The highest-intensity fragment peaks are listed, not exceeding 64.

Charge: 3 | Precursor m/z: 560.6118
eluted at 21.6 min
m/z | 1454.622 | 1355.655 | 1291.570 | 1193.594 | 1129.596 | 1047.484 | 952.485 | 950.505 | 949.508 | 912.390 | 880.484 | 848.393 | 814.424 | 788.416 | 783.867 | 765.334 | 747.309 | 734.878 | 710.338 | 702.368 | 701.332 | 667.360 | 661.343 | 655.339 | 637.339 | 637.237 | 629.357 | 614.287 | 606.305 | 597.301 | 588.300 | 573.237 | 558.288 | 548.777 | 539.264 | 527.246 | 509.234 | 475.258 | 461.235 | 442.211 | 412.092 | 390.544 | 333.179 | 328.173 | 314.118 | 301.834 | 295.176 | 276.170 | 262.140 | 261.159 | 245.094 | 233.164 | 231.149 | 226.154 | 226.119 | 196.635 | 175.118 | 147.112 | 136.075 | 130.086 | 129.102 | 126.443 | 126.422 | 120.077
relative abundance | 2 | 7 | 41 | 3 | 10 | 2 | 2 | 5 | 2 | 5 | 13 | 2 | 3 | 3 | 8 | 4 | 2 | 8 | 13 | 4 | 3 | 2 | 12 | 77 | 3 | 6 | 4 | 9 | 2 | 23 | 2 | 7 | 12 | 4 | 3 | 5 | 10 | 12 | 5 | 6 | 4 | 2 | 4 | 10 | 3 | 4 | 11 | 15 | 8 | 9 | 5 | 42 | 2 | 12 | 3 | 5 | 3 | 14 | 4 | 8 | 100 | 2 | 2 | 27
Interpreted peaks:
- y1 +K, 147.11
- y2 +D, 262.14
- y3 +A, 333.18
- y5 +GA, 461.24
- y6 +P, 558.29
- y7 +P, 655.34
- y7^2, 328.17
- y9 +PK, 880.48
- y10 +S(ph), 1047.48
- y12 +PM(ox), 1291.57
- y13^2 +K, 710.34
- y14^2 +F, 783.87
- b2 +IF, 261.16
- y1-H2O, 129.10
- y1-NH3, 130.09
- y10-H3PO4, 949.51
- y10-H3PO4^2, 475.26
- y11-H3PO4^2, 548.78
- y12-H3PO4, 1193.59
- y12-H3PO4^2, 597.30
- y13-H3PO4^2, 661.34
- y14-H3PO4^2, 734.88
- b6-H3PO4, 702.37
- b13-NH3^2, 701.33
- a2, 233.16
- int PGA, 226.12
- int KP, 226.15
- int PM(ox), 245.09
- int FK, 276.17
- int PM(ox)S(ph), 412.09
- int PPGAAD, 509.23
- int PM(ox)S(ph)PK, 637.24
Rank 1: IFKPM(ox)S(ph)PKPPGAADK (prob. 0.98)
Formula: C73H119N18O23PS; Calculated monoisotopic mass: 1678.8154 Da; Explained intensity: 76%; Bonds covered: 11 of 14; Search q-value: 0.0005; From protein: Putative signalling cascade component (pro40, Q6KCN9); Protein's organism: Sordaria macrospora

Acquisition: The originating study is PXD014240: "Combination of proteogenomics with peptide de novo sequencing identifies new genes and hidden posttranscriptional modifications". Sample from Sordaria macrospora. The sample: strain: R19027 (wild type); genotype: wild type; genome: PRJNA391581; material: mycelium; time: 7 days; medium: BMM liquid medium; method: trypsin digestion, pH 8. Digestion enzyme: trypsin.